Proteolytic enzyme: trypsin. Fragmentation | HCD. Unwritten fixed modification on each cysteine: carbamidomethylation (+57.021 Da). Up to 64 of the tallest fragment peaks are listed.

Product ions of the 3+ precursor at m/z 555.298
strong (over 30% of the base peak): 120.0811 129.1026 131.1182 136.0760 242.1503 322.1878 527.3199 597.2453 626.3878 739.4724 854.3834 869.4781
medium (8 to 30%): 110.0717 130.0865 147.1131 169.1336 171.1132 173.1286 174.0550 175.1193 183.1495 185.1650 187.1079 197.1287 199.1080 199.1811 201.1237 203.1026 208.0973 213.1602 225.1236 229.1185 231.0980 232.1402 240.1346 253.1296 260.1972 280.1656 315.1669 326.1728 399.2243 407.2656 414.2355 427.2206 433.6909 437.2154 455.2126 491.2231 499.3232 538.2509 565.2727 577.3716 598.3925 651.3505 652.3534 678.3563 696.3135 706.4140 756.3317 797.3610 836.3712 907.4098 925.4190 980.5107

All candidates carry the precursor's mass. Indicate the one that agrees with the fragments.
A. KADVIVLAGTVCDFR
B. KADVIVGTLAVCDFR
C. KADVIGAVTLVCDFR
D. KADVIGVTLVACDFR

Choice A, KADVIVLAGTVCDFR.

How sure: 99%
Explained peaks:
y1+	175.1193
y2+	322.1878
y3+	437.2154
y4+	597.2453
y5+	696.3135
y6+	797.3610
y7+	854.3834
y8+	925.4190
b3+	315.1669
b4+	414.2355
b5+	527.3199
b6+	626.3878
b7+	739.4724
y7-H2O+	836.3712
y8-H2O+	907.4098
b4-NH3++	199.1080
a5+	499.3232
a6+	598.3925
int(TV-CO)	173.1286
int(VI-CO)	185.1650
int(TV)	201.1237
int(VI)	213.1602
int(LAG)	242.1503
int(ADVI)	399.2243
imm. F	120.0811